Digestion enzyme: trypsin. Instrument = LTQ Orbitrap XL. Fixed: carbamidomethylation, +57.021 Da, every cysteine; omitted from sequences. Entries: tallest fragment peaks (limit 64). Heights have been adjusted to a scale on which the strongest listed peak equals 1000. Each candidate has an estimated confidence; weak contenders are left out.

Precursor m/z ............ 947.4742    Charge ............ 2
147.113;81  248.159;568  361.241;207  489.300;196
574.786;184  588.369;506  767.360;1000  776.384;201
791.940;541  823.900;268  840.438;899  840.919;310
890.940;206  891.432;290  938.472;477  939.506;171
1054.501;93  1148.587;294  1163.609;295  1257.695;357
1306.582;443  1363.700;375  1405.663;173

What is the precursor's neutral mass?
1892.934 Da, where the mass equals 2 times (m/z − 1.00728).

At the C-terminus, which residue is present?
That is lysine (K).

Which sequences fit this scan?
1. ITGAGMAESHVHDVQITK, probability 99%

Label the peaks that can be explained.
147.113 -> y1; 248.159 -> y2; 361.241 -> y3; 489.300 -> y4; 588.369 -> y5; 767.360 -> b15²⁺; 776.384 -> y14²⁺; 823.900 -> b16²⁺; 890.940 -> y17²⁺; 938.472 -> precursor-H2O²⁺; 1054.501 -> b11; 1163.609 -> y10; 1306.582 -> b13; 1363.700 -> y12; 1405.663 -> b14

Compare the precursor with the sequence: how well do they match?
-4.0 ppm, based on a calculated m/z of 947.4780.